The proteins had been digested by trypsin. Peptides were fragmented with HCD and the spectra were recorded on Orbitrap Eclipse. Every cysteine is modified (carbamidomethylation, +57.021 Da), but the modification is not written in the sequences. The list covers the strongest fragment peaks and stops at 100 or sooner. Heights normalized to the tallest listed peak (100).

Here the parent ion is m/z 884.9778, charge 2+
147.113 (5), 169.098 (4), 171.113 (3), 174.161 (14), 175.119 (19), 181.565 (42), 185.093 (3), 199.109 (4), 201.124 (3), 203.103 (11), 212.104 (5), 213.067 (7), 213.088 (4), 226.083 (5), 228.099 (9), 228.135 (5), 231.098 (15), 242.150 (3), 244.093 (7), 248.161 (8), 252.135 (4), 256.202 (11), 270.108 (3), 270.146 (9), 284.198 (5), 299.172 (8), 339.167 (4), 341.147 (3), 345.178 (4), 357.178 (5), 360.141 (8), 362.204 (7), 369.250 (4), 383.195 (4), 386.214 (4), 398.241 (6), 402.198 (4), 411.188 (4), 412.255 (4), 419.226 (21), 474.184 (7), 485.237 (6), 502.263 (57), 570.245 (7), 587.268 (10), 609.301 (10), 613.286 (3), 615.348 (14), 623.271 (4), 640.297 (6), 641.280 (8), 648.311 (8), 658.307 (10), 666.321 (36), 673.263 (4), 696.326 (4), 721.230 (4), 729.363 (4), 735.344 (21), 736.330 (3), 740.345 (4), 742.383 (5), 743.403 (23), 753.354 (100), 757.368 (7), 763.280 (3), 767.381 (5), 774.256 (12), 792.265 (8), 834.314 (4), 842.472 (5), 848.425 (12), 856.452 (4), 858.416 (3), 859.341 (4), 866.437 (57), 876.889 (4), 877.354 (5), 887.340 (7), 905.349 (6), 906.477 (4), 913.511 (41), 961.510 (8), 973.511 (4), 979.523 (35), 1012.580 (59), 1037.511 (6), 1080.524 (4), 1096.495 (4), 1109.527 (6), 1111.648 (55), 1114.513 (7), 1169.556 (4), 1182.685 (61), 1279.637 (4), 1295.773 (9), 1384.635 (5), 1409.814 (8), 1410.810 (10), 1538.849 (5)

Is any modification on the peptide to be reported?
Yes, it is modified: acetylation on K9.

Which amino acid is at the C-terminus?
R, that is, arginine.

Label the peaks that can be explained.
- 175.119: y1+ +R
- 502.263: y4+ +PTE
- 615.348: y5+ +I
- 743.403: y6+ +Q
- 913.511: y7+ +K(+42.01)
- 1012.580: y8+ +V
- 1111.648: y9+ +V
- 1182.685: y10+ +A
- 1295.773: y11+ +L
- 1409.814: y12+ +N
- 1538.849: y13+ +E
- 231.098: b2+ +TE
- 360.141: b3+ +E
- 474.184: b4+ +N
- 587.268: b5+ +L
- 658.307: b6+ +A
- 757.368: b7+ +V
- 485.237: y4-NH3+
- 213.088: b2-H2O+
- 570.245: b5-NH3+
- 640.297: b6-H2O+
- 641.280: b6-NH3+
- 740.345: b7-NH3+
- 203.103: a2+
- 171.113: int AV
- 199.109: int PT
- 226.083: int EN-H2O
- 228.135: int NL
- 242.150: int QI
- 244.093: int EN
- 284.198: int LAV
- 299.172: int K(+42.01)Q
- 339.167: int ENL-H2O
- 357.178: int ENL
- 369.250: int VVK(+42.01)
- 398.241: int VK(+42.01)Q
- 412.255: int K(+42.01)QI
- 1410.810: y12+ isotope

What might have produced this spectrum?
TEENLAVVK(+42.01)QIPTER, almost certain, 99%

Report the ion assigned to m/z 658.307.
The identity of the m/z 658.307 peak is b6+: the first 6 residues (TEENLA), charge 1+.

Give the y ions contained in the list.
y1, y4, y5, y6, y7, y8, y9, y10, y11, y12 and y13.

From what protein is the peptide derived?
Deoxyribonuclease Tat-D (YBL055C, P34220), residues 307 to 321.